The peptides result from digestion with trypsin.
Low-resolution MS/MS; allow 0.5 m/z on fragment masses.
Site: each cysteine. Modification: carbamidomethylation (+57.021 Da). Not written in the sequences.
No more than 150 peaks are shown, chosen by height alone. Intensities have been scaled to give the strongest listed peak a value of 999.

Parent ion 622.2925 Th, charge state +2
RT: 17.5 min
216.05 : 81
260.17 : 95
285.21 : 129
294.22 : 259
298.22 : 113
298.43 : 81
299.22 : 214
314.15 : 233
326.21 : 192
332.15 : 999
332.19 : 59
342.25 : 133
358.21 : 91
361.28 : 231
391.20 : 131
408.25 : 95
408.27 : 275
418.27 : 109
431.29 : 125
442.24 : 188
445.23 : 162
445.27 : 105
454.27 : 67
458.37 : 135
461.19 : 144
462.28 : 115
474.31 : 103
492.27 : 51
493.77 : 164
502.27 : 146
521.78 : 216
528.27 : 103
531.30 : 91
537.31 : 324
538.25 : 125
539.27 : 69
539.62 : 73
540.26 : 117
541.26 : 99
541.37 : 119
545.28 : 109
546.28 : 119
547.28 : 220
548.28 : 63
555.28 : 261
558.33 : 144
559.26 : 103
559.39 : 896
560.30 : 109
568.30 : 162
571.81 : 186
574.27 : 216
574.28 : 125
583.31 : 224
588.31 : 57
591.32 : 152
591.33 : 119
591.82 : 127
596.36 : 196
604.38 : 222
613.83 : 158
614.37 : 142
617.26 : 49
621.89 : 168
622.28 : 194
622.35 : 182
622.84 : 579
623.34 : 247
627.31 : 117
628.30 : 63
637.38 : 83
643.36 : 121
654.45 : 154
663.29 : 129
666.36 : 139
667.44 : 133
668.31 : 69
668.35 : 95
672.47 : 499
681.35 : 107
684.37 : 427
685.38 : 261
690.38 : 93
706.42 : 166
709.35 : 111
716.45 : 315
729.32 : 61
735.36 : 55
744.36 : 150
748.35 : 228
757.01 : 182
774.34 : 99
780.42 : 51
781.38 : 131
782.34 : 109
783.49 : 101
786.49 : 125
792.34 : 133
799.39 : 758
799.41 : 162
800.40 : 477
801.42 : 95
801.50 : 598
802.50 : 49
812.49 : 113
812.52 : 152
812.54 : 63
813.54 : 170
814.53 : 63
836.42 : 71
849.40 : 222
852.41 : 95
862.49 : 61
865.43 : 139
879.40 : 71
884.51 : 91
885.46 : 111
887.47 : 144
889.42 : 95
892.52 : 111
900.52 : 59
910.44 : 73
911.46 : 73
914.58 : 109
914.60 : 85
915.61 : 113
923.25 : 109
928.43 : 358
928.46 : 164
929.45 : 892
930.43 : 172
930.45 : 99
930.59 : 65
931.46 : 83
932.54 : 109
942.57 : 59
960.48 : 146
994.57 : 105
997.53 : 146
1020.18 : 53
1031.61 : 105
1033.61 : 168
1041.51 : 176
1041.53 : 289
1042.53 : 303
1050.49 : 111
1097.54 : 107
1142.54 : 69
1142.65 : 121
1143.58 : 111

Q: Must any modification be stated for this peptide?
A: No modification to report.

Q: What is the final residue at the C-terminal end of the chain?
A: Lysine, symbol K.

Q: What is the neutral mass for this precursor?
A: 1242.570 Da, obtained as 2 × (m/z − 1.00728).

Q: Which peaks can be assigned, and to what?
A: 294.22 y2, 298.22 b3-H2O, 391.20 y3-NH3 or y6-H2O 2+, 408.27 y3, 445.23 b4, 537.31 y4, 538.25 y4 13C, 666.36 y5-H2O, 684.37 y5, 799.39 y6, 836.42 b7, 910.44 y7-H2O, 911.46 y7-NH3, 928.43 y7, 1041.53 y8, 1097.54 b9, 1142.65 y9

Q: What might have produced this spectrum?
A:
1) TTLEDFENFK (confidence 0.99)

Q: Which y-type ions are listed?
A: y2, y3, y4, y5, y6, y7, y8 and y9.

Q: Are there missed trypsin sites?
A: None were missed.